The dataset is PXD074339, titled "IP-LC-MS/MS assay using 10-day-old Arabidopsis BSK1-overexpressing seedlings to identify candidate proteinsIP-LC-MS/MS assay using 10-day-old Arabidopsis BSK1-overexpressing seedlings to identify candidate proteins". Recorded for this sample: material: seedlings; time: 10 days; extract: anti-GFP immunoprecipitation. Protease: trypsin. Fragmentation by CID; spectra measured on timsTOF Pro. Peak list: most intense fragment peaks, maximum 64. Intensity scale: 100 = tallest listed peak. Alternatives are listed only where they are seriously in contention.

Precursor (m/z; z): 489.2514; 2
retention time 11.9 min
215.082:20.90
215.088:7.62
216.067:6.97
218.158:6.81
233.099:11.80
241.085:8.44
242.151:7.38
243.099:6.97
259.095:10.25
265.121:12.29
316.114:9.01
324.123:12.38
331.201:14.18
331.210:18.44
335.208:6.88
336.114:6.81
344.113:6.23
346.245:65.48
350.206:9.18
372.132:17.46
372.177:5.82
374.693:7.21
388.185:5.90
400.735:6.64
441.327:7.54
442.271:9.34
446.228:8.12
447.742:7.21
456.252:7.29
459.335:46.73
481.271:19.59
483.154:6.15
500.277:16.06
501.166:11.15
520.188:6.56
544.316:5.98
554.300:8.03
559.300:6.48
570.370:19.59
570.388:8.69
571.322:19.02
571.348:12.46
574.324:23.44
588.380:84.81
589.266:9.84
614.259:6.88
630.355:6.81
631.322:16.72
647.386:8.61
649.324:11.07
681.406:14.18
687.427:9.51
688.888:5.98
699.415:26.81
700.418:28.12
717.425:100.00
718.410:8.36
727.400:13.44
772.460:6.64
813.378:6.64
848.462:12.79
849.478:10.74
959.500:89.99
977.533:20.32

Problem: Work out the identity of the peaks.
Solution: 717.425 -> y6+ | 588.380 -> y5+ | 346.245 -> y3+ | 459.335 -> y4+ | 699.415 -> y6-H2O+ | 570.370 -> y5-H2O+ | 372.132 -> b3-H2O+ | 500.277 -> int. EELK | 848.462 -> y7+ | 571.348 -> y5-NH3+ | 233.099 -> a2+ | 501.166 -> b4-H2O+ | 442.271 -> int. ELKA | 350.206 -> y6-H2O++ | 441.327 -> y4-H2O+ | 614.259 -> b5-H2O+ | 372.177 -> b6-NH3++

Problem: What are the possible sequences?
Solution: EMEELKAK (confidence 99%)

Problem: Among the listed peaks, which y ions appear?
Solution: y3, y4, y5, y6 and y7.

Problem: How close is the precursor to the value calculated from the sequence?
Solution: Against the calculated m/z of 489.2522, the error is -1.7 ppm.

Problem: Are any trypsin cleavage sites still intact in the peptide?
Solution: Number missed: 1, directly after K6.

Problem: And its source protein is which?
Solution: Coatomer subunit beta-1 (At4g31480, Q9SV21), residues 654 to 661 (not unique: other genes encoding it, 1).